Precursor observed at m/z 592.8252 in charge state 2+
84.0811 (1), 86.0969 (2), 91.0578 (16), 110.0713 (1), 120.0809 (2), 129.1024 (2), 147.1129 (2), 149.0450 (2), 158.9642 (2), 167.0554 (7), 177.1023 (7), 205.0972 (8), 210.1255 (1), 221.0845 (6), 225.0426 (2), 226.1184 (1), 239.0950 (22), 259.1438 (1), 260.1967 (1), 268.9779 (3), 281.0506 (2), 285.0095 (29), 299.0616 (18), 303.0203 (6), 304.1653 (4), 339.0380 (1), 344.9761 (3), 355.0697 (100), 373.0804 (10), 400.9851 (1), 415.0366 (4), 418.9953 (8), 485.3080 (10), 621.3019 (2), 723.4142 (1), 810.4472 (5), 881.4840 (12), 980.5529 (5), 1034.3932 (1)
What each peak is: 881.4840 y8; 485.3080 y4; 205.0972 b2; 177.1023 a2; 980.5529 y9; 810.4472 y7; 304.1653 b3; 120.0809 F immonium; 86.0969 L/I immonium; 129.1024 y1-H2O; 147.1129 y1; 260.1967 y2; 110.0713 H immonium; 84.0811 K-NH3 immonium; 723.4142 y6
Call: GFVASTHPQLK
Estimated confidence: 0.99
Mods: none | Chemical formula: C54H85N15O15 | Calculated mass: 1183.6350 Da | Share of listed intensity explained: 20% | Species: Candidatus Nitrosocaldus

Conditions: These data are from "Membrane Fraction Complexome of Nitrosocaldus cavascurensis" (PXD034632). The sample analysed here came from Candidatus Nitrosocaldus cavascurensis. Experimental condition: material: cell membrane fraction; medium: freshwater medium with 1 mM ammonium chloride and 1 mM pyruvate; setting: bioreactor batch culture at 68 °C, pH 7.0; extract: n-dodecyl-beta-D-maltoside solubilized membrane proteins, blue-native PAGE gel bands. Protease for the digest: trypsin. Instrument used: Q Exactive HF. These are deconvoluted peaks, so an ion of higher charge, the precursor included, can appear at its 1+ m/z.